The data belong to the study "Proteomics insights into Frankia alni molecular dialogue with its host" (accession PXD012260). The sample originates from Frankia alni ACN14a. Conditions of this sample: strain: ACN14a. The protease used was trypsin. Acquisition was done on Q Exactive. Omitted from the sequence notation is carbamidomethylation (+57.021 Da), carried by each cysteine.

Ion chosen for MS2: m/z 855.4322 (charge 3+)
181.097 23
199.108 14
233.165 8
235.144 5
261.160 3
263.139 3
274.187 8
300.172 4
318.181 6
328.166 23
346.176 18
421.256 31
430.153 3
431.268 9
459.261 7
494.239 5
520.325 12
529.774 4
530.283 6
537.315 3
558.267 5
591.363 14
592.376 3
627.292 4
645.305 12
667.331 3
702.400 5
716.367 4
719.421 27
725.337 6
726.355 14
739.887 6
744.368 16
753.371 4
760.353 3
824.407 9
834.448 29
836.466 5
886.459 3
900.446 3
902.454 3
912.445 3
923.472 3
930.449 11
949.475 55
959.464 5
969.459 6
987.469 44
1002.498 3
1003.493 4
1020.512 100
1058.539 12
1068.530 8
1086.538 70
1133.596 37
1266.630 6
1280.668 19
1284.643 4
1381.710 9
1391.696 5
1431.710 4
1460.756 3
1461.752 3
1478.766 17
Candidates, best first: {"YVASHSVWGVPTFIADDQAVFVR": "confident"}
PTMs: none; Elemental formula: C120H174N30O33; Calculated mass: 2563.2860 Da; Explained intensity: 90%; Cleavages seen: 18 of 22; Taxon: Frankia alni; Neutral mass: 2563.275 Da
Assigned peaks:
- y2, 274.19
- y3, 421.26
- y4, 520.33
- y5, 591.36
- y6, 719.42
- y7, 834.45
- y8, 949.48
- y9, 1020.51
- y10, 1133.60
- y11, 1280.67
- y12, 1381.71
- y13, 1478.77
- y13^2+, 739.89
- b2, 263.14
- b5, 558.27
- b6, 645.31
- b7, 744.37
- b8, 930.45
- b9, 987.47
- b9^2+, 494.24
- b10, 1086.54
- b12, 1284.64
- b13, 1431.71
- y6-NH3, 702.40
- y9-H2O, 1002.50
- y9-NH3, 1003.49
- y13-H2O, 1460.76
- y16-NH3^2+, 902.45
- b6-H2O, 627.29
- b7-H2O, 726.36
- b8-H2O, 912.45
- b9-H2O, 969.46
- b10-H2O, 1068.53
- b12-H2O, 1266.63
- a2, 235.14
- a10, 1058.54
- internal PT-H2O, 181.10
- internal PT, 199.11
- internal FI-CO, 233.17
- internal FI, 261.16
- internal AVF, 318.18
- internal PTF-H2O, 328.17
- internal PTF, 346.18
- internal PTFI, 459.26
- y13-H2O 13C, 1461.75